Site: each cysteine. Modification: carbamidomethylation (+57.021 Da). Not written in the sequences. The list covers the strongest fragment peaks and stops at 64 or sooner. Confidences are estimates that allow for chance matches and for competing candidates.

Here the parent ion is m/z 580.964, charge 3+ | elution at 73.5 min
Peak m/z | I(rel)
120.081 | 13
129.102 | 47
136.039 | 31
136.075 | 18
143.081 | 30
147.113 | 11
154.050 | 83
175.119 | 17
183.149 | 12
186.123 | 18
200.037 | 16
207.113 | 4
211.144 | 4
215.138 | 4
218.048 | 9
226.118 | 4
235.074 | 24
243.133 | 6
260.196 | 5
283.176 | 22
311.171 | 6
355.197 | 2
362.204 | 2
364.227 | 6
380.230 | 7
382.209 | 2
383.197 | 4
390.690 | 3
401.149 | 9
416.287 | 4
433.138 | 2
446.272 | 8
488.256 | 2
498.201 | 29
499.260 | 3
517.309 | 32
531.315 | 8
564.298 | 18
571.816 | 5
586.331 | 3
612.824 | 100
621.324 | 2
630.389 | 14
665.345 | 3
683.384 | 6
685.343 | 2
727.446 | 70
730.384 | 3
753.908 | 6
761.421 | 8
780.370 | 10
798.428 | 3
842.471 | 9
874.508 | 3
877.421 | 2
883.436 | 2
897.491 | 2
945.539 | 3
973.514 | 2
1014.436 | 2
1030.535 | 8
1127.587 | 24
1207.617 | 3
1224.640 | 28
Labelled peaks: y1+ +R 175.12; y4+ +SAL 446.27; y5+ +A 517.31; y6+ +I 630.39; y7+ +P 727.45; y7++ 364.23; y8+ +D 842.47; y9+ +M 973.51; y10+ +G 1030.54; y11+ +P 1127.59; y11++ 564.30; y12+ +P 1224.64; y12++ 612.82; y15++ +PGK 753.91; b2+ +SM(ox) 235.07; b10+ 1014.44; y12-NH3+ 1207.62; internal-PI-CO 183.15; internal-GK 186.12; internal-PI 211.14; internal-PGK 283.18; internal-PGKP 380.23; internal-PGMD 401.15; internal-PPGMD 498.20
Possible sequences:
  SM(ox)PGKPPGMDPIASALR: 0.99
Modified residues: oxidation on M2
Formula: C74H125N21O23S2
Calculated monoisotopic mass: 1739.8699 Da
Backbone bonds with an ion: 11 of 16

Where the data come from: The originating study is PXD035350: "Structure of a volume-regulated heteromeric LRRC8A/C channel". The study's record names Homo sapiens and Mus musculus. Affinity-purified LRRC8A/C volume-regulated anion channel complexes from HEK293 cells (endogenous or overexpressed) were analysed by targeted mass spectrometry. Heavy-labelled reference peptides were used to determine the absolute ratio of LRRC8A to LRRC8C subunits. For digestion, trypsin was used. Measured on Orbitrap Exploris 480.